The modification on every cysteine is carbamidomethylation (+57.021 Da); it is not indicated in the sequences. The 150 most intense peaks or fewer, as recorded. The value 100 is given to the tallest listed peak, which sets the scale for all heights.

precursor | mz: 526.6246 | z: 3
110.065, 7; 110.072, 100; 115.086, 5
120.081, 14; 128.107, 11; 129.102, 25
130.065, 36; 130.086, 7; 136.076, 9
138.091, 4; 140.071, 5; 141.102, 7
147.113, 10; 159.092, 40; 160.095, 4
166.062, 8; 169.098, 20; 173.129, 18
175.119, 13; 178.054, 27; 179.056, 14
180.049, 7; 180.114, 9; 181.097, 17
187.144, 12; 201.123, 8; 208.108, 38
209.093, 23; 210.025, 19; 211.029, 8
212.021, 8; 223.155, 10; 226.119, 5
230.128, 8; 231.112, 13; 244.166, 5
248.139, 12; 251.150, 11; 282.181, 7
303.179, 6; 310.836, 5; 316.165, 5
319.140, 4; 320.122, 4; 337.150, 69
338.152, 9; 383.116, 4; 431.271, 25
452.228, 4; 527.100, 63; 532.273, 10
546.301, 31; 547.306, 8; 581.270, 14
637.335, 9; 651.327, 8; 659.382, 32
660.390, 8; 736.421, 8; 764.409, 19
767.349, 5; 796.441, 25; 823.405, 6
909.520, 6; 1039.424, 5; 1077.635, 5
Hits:
- QPQFPAIHIDKAGR (prob. 99%)
Mods: none
Chemical formula: C71H112N22O19
Calculated mass: 1576.8474 Da
Precursor mass error: +2.9 ppm
Explained intensity: 52%
Cleavages seen: 9 of 13
From protein: Mitochondrial RNA binding complex 1 subunit (LtaPh_3327400, A0A640KWS6)
Taxon: Leishmania tarentolae
Peak labels: 110.072 (imm. H) | 120.081 (imm. F) | 141.102 (internal PA-CO) | 169.098 (internal PA) | 175.119 (y1+) | 208.108 (b2-H2O+) | 209.093 (b2-NH3+) | 223.155 (internal IH-CO) | 226.119 (b2+) | 251.150 (internal IH) | 282.181 (internal PAI) | 303.179 (y3+) | 316.165 (internal FPA) | 337.150 (b3-NH3+) | 338.152 (b3-NH3+ 13C) | 431.271 (y4+) | 546.301 (y5+) | 547.306 (y5+ 13C) | 581.270 (b5-NH3+) | 651.327 (b6-H2O+) | 659.382 (y6+) | 660.390 (y6+ 13C) | 764.409 (b7-H2O+) | 796.441 (y7+) | 909.520 (y8+) | 1077.635 (y10+)

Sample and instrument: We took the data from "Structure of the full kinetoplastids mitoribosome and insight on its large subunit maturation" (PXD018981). Species listed for the study: Leishmania tarentolae and Trypanosoma cruzi cruzi. The sample was digested using trypsin. Fragment spectra were generated by HCD and measured on Q Exactive.